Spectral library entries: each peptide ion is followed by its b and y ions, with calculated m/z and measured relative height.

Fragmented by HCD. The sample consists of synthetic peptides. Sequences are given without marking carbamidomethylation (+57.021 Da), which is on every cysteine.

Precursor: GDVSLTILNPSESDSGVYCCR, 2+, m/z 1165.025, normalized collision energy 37
1416.552 = 100% y12
901.365 = 80% y7
1530.595 = 34% y13
658.244 = 24% y4
1103.424 = 24% y9
1643.679 = 22% y14
359.156 = 14% b4
495.180 = 13% y3
175.119 = 12% y1
814.333 = 12% y6
272.124 = 10% b3
1319.499 = 10% y11
1016.392 = 9% y8
335.150 = 8% y2
573.288 = 8% b6
1232.467 = 7% y10
472.240 = 6% b5
660.253 = 6% y11^2+
1857.811 = 6% y16
686.372 = 5% b7
1756.763 = 4% y15
757.312 = 3% y5
173.056 = 2% b2

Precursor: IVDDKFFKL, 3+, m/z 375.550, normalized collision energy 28
456.745 = 100% y7^2+
912.483 = 96% y7
506.279 = 84% y8^2+
260.197 = 80% y2
399.231 = 74% y6^2+
554.334 = 59% y4
132.102 = 58% y1
407.265 = 48% y3
797.456 = 47% y6
682.429 = 38% y5
213.160 = 27% b2
341.718 = 23% y5^2+
497.274 = 13% b8^2+
328.187 = 10% b3
277.670 = 4% y4^2+
443.214 = 3% b4

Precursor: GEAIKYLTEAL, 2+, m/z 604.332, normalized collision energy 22
1005.525 = 100% b9
203.139 = 78% y2
538.785 = 76% b10^2+
1076.562 = 68% b10
132.102 = 53% y1
503.266 = 50% b9^2+
775.435 = 43% b7
837.472 = 43% y7
187.071 = 34% b2
433.229 = 27% y4
1021.593 = 27% y9
258.108 = 24% b3
371.193 = 22% b4
876.483 = 22% b8
950.556 = 20% y8
332.182 = 9% y3
511.300 = 9% y9^2+
546.313 = 6% y5

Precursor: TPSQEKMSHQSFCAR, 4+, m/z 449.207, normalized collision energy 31
640.287 = 100% y5
564.924 = 94% y14^3+
553.255 = 60% y4
532.573 = 58% y13^3+
798.356 = 56% y13^2+
406.187 = 49% y3
768.346 = 46% y6
562.242 = 30% y9^2+
690.811 = 29% y11^2+
175.119 = 23% y1
453.206 = 22% y7^2+
246.156 = 19% y2
626.290 = 18% y10^2+
496.722 = 13% y8^2+
199.108 = 11% b2
992.437 = 11% y8
754.840 = 9% y12^2+
905.405 = 9% y7
1123.477 = 8% y9
384.677 = 6% y6^2+
513.737 = 6% b9^2+
277.131 = 5% y4^2+
342.827 = 5% b9^3+
375.164 = 5% y9^3+
414.198 = 5% b4
445.208 = 4% b8^2+
810.351 = 4% b14^2+
385.513 = 3% b10^3+
414.524 = 3% b11^3+
503.563 = 2% y12^3+
577.767 = 2% b10^2+
802.376 = 2% b7
889.408 = 2% b8
320.647 = 1% y5^2+
401.692 = 1% b7^2+

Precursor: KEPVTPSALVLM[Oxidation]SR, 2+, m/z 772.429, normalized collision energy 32
989.545 = 100% y9
1090.593 = 39% y10
1286.714 = 37% y12
545.800 = 20% y10^2+
643.860 = 19% y12^2+
495.276 = 17% y9^2+
258.145 = 16% b2
892.492 = 10% y8
621.339 = 9% y5
1189.661 = 9% y11
734.423 = 8% y6
175.119 = 7% y1
454.266 = 7% b4
805.460 = 5% y7
522.270 = 4% y4
555.314 = 4% b5

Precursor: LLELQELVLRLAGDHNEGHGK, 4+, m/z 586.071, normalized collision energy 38
227.175 = 100% b2
872.958 = 88% y16^2+
808.437 = 60% y15^2+
751.895 = 51% y14^2+
204.134 = 44% y2
778.359 = 41% y7
702.361 = 39% y13^2+
398.215 = 37% y4
936.987 = 37% y17^2+
356.218 = 35% b3
341.193 = 34% y3
641.300 = 32% y6
147.113 = 28% y1
527.257 = 22% y5
389.683 = 21% y7^2+
993.529 = 19% y18^2+
743.398 = 18% y20^3+
950.407 = 14% y9
662.689 = 7% y18^3+
582.308 = 4% y16^3+

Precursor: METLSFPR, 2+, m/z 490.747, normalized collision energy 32
720.404 = 100% y6
506.272 = 67% y4
261.090 = 45% b2
619.356 = 32% y5
849.446 = 30% y7
272.172 = 16% y2
362.138 = 15% b3
419.240 = 14% y3
175.119 = 5% y1

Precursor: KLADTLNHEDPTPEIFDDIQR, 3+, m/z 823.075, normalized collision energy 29
1132.563 = 100% y9
569.280 = 93% b10^2+
566.785 = 64% y9^2+
793.384 = 56% y6
668.331 = 41% b12^2+
906.468 = 37% y7
646.315 = 30% y5
1137.553 = 30% b10
1330.664 = 29% y11
1113.519 = 25% y19^2+
531.289 = 23% y4
781.378 = 21% b14^2+
416.262 = 20% y3
1035.510 = 18% y8
511.767 = 16% b9^2+
175.119 = 14% y1
617.807 = 14% b11^2+
756.425 = 12% b7
1170.061 = 11% y20^2+
242.186 = 10% b2
447.246 = 10% b8^2+
1022.527 = 10% b9
428.250 = 9% b4
1335.654 = 9% b12
665.836 = 8% y11^2+
837.920 = 7% b15^2+
856.400 = 7% y14^2+
1020.487 = 7% y17^2+
893.484 = 6% b8
313.223 = 5% b3
913.421 = 5% y15^2+
1233.611 = 5% y10
642.382 = 4% b6
716.857 = 4% b13^2+
1078.000 = 4% y18^2+
1234.606 = 4% b11
1445.691 = 4% y12
303.178 = 3% y2
529.298 = 3% b5
617.309 = 3% y10^2+

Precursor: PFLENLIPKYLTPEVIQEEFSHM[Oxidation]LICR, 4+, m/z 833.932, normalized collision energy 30
952.456 = 100% y15^2+
245.128 = 89% b2
714.382 = 85% b6
827.466 = 64% b7
487.255 = 34% b4
828.456 = 34% b14^2+
1002.979 = 33% y16^2+
1253.627 = 31% y20^2+
358.213 = 30% b3
601.298 = 29% b5
635.306 = 29% y15^3+
836.087 = 27% y20^3+
335.150 = 20% y2
789.874 = 20% y12^2+
1059.522 = 20% y17^2+
839.408 = 19% y13^2+
932.444 = 19% y7
561.318 = 16% y4
708.353 = 16% y5
1141.053 = 15% y18^2+
448.234 = 13% y3
845.412 = 13% y6
1030.200 = 13% y25^3+
175.119 = 12% y1
1208.555 = 11% y9
733.332 = 10% y11^2+
608.342 = 9% b10^2+
1337.598 = 9% y10
423.210 = 8% y6^2+
903.929 = 8% y14^2+
949.491 = 8% y23^3+
1465.656 = 8% y11
604.781 = 7% y9^2+
466.726 = 6% y7^2+
803.736 = 6% y19^3+
992.505 = 6% y24^3+
1079.223 = 6% y26^3+
1429.809 = 6% b12
540.260 = 4% y8^2+
668.989 = 4% y16^3+
877.990 = 4% b15^2+
1052.614 = 4% b9
1215.677 = 4% b10
911.477 = 2% y22^3+

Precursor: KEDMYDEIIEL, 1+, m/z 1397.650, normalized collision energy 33
1024.429 = 100% b8
782.303 = 98% b6
911.345 = 80% b7
667.276 = 69% b5
373.172 = 60% b3
504.212 = 31% b4
1137.513 = 30% b9
258.145 = 23% b2